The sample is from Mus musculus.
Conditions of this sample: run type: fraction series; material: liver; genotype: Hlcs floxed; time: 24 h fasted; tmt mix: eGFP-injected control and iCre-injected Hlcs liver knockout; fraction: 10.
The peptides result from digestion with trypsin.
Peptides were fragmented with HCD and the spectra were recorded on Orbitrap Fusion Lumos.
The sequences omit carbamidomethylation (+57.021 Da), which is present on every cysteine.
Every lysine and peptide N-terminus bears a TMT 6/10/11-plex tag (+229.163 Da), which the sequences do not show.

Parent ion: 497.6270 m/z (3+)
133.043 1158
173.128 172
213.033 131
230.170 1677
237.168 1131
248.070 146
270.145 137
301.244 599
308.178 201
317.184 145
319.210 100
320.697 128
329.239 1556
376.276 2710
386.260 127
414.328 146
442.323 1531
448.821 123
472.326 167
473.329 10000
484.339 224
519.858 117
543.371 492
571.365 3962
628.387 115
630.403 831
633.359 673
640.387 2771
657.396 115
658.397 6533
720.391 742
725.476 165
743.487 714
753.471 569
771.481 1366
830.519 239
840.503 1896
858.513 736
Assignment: VLESLSCPK
Confidence: 99%
Alternative assignments: none
Mods: only the fixed ones | Calculated mass: 1489.8580 Da | Protein match: GDH/6PGL endoplasmic bifunctional protein (H6pd, Q8CFX1) | Position in protein: 77-85 | Observed mass: 1489.859 Da | Stretches of unproven order: none
What each peak is:
133.043 1158 immonium C(cam)
173.128 172 ?
213.033 131 ?
230.170 1677 tag ion
237.168 1131 y_2^2
248.070 146 internal SC
270.145 137 ?
301.244 599 a_1
308.178 201 ?
317.184 145 y_3^2
319.210 100 ?
320.697 128 ?
329.239 1556 b_1
376.276 2710 y_1
386.260 127 ?
414.328 146 a_2
442.323 1531 b_2
448.821 123 ?
472.326 167 ?
473.329 10000 y_2
484.339 224 ?
519.858 117 ?
543.371 492 a_3
571.365 3962 b_3
628.387 115 ?
630.403 831 a_4
633.359 673 y_3
640.387 2771 b_4-18
657.396 115 ?
658.397 6533 b_4
720.391 742 y_4
725.476 165 ?
743.487 714 a_5
753.471 569 b_5-18
771.481 1366 b_5
830.519 239 a_6
840.503 1896 b_6-18
858.513 736 b_6